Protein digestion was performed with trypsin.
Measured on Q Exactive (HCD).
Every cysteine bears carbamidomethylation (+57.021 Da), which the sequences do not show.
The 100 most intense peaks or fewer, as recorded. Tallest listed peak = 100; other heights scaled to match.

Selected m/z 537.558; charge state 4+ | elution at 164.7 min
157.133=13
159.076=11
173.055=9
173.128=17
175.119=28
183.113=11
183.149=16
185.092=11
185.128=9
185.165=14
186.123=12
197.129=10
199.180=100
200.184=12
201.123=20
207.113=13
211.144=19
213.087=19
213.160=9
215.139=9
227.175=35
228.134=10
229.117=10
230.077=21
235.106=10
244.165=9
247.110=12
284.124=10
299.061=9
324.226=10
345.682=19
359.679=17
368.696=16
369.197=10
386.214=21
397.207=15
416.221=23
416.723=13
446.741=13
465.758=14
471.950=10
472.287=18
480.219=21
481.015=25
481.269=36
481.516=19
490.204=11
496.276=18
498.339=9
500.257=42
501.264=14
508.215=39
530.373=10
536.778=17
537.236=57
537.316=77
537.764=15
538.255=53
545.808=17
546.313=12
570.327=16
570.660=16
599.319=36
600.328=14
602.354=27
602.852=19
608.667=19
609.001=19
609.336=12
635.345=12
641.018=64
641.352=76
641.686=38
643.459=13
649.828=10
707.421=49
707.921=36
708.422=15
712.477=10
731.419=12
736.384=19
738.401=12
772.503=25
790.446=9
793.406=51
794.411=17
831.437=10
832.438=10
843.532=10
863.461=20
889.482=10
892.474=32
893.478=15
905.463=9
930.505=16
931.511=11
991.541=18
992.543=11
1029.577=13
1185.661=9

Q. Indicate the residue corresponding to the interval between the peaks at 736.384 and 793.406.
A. Delta = 57.022; match: glycine (G) (residue mass 57.021).

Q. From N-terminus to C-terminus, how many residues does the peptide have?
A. A total of 20 residues.

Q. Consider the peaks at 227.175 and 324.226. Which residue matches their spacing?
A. gap=97.051; residue=proline (P); residue mass=97.053

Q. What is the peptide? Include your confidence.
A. LLPDASHPLLVVVGHVNPNR
Posterior probability: 99%

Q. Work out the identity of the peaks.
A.
159.076,internal AS
175.119,y1
183.149,internal LP-CO
185.092,internal PD-CO
185.165,internal LV-CO
199.180,a2
200.184,a2 M+1
211.144,internal LP
213.087,internal PD
213.160,internal LV
227.175,b2
284.124,internal PDA
324.226,b3
368.696,y6++
369.197,y6++ M+1
386.214,y3
397.207,y7++
416.221,b8++
416.723,b8++ M+1
446.741,y8++
471.950,y13+++
481.015,y18++++
481.269,y18++++ M+1
481.516,y18++++ M+2
496.276,y9++
500.257,y4
501.264,y4 M+1
508.215,internal PDASH
545.808,y10++
546.313,y10++ M+1
570.327,y16+++
570.660,y16+++ M+1
599.319,y5
600.328,y5 M+1
602.354,y11++
602.852,y11++ M+1
608.667,y17+++
609.001,y17+++ M+1
609.336,y17+++ M+2
641.018,y18+++
641.352,y18+++ M+1
641.686,y18+++ M+2
707.421,y13++
707.921,y13++ M+1
708.422,y13++ M+2
736.384,y6
793.406,y7
794.411,y7 M+1
831.437,b8
832.438,b8 M+1
892.474,y8
893.478,y8 M+1
991.541,y9
992.543,y9 M+1